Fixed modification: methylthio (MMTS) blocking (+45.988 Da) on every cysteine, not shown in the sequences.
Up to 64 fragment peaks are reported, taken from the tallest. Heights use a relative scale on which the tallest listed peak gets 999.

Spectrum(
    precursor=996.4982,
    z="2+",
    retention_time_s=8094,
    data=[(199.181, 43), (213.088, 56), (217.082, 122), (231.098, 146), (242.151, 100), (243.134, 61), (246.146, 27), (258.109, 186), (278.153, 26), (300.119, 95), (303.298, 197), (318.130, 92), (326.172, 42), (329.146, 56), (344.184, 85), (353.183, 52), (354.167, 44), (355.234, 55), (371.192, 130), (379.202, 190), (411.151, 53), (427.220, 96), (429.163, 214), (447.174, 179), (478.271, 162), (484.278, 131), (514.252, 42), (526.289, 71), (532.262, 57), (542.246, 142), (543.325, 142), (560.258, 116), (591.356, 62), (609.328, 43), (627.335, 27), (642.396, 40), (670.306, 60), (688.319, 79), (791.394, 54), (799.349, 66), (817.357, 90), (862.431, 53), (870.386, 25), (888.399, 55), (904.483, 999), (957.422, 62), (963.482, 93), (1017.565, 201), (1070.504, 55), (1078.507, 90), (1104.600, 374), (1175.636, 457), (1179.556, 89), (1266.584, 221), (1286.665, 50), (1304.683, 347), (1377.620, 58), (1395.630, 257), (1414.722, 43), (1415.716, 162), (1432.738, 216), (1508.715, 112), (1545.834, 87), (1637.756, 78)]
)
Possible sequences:
  ILQEIESTDTACVGPTLR (90%)
Mods: only the fixed ones | Chemical formula: C83H142N22O30S2 | Theoretical neutral mass: 1990.9704 Da | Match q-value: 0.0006 | Protein's organism: Mus musculus | Neutral mass: 1990.982 Da | Order taken from the database: I1-Q3, G14-R18
Labelled peaks: 1395.630 -> y13 | 1266.584 -> y12 | 543.325 -> y5 | 484.278 -> b4 | 371.192 -> int. LQE | 1508.715 -> y14 | 300.119 -> int. EST-H2O | 963.482 -> y9 | 318.130 -> int. EST | 1078.507 -> y10 | 1179.556 -> y11 | 1637.756 -> y15 | 1377.620 -> y13-H2O | 355.234 -> b3 | 791.394 -> y7 | 862.431 -> y8 | 353.183 -> int. LQE-H2O | 199.181 -> a2 | 642.396 -> y6

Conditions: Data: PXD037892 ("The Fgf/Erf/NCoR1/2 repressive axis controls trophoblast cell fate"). This one is from Mus musculus. The study asks how Fgf/Erk signalling inhibition in mouse trophoblast stem cells turns the repressor Erf into a partner of the NCoR1/2 co-repressor complex to drive differentiation. Flag-tagged Erf or Tbl1x was pulled down from nuclear extracts of PD0325901-treated cells and interactors were identified by mass spectrometry. These two runs are Tbl1x-3xFlag pull-downs after PD treatment. Anti-FLAG M2 co-immunoprecipitation from nuclear extracts of Tbl1x-3xFlag trophoblast stem cells; on-bead trypsin/LysC digestion; nano RSLC coupled to Orbitrap Fusion Lumos or Q Exactive HF. Conditions of this sample: strain: TSGFP trophoblast stem cell line; material: trophoblast stem cells; genotype: Tbl1x-3xFlag overexpression; treatment: PD0325901; dose: 3 µM; extract: anti-FLAG co-immunoprecipitation of nuclear extract, on-bead digest; method: Q Exactive HF. Protease: trypsin. Tandem mass spectra were obtained by HCD.